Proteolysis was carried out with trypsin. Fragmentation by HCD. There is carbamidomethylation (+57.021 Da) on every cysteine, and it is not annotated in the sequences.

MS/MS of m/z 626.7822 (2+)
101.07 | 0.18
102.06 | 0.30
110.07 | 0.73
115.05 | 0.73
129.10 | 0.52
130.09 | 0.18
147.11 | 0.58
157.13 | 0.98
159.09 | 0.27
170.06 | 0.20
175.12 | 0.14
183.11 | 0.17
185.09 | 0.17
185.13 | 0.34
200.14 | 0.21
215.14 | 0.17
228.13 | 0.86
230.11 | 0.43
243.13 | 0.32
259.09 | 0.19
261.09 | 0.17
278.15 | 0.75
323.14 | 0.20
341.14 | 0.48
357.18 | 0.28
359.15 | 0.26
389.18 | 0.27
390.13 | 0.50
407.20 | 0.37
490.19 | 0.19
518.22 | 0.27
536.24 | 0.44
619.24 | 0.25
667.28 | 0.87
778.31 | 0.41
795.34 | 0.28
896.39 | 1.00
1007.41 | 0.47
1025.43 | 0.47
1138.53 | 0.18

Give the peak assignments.
y1+ at 147.11; y2+ at 278.15; y3+ at 407.20; y4+ at 536.24; y5+ at 667.28; y6+ at 795.34; y7+ at 896.39; y8+ at 1025.43; b1+ at 115.05; b2+ at 228.13; b3+ at 357.18; y1-H2O+ at 129.10; y1-NH3+ at 130.09; y3-H2O+ at 389.18; y4-H2O+ at 518.22; y6-NH3+ at 778.31; y8-H2O+ at 1007.41; a2+ at 200.14; LE-CO internal at 215.14; TQ internal at 230.11; LE internal at 243.13; EE internal at 259.09; ME internal at 261.09; ETQ-H2O internal at 341.14; ETQ internal at 359.15; MEE internal at 390.13; ETQM internal at 490.19; imm(Q) at 101.07; imm(E) at 102.06

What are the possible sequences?
(carb)-ALETQMEEMK (99%)

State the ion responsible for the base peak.
That peak, m/z 896.39, is y7+: the last 7 residues (TQMEEMK), charge 1+.

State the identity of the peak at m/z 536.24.
The ion observed at m/z 536.24 is y4+. It represents the last 4 residues (EEMK), charge 1+.

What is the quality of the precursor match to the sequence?
Theory gives m/z 626.7810; the error is then +1.9 ppm.

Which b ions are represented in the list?
b1, b2 and b3.